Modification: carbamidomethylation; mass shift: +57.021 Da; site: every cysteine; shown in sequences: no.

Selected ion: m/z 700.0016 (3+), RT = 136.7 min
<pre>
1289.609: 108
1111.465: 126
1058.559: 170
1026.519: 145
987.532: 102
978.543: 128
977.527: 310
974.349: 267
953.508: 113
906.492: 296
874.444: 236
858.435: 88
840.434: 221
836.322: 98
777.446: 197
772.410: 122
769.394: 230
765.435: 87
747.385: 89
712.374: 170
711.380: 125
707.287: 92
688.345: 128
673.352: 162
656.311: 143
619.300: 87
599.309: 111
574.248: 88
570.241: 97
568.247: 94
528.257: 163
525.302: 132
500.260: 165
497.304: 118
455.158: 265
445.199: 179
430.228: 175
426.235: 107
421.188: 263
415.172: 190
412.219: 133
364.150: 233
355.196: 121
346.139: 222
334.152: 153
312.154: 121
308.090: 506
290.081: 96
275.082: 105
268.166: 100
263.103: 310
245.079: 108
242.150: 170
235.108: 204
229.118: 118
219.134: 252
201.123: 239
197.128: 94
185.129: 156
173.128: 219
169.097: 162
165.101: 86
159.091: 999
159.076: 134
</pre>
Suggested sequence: FDTVEDFWALYNHIQLS
Conf.: very strong, 99%
Mods: none
Elemental formula: C99H136N22O29
Mass error: -0.7 ppm
Matched intensity: 33%
Bonds covered: 8 of 16
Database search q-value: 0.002
Residues whose order the peaks leave open: F1-D2, V4-D6, F7-W8, N12-Q15, L16-S17
Peak assignments: y2 at 219.13, y6 at 711.38, y7 at 874.44, y8 at 987.53, y9 at 1058.56, b2 at 263.10, b3 at 364.15, b6 at 707.29, b9 at 1111.47, y2-H2O at 201.12, b3-H2O at 346.14, b5-H2O at 574.25, a2 at 235.11, internal YNH at 415.17, internal LYNH at 528.26, imm W at 159.09

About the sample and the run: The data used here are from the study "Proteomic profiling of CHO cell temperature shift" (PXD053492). Organism(s): Cricetulus griseus. The sample: strain: CHO-K1 (monoclonal antibody producing); material: cells; medium: SFM-II; treatment: temperature shift to 31 °C. Proteins were digested with trypsin. The measurements used Orbitrap Eclipse as the mass spectrometer and HCD for fragmentation.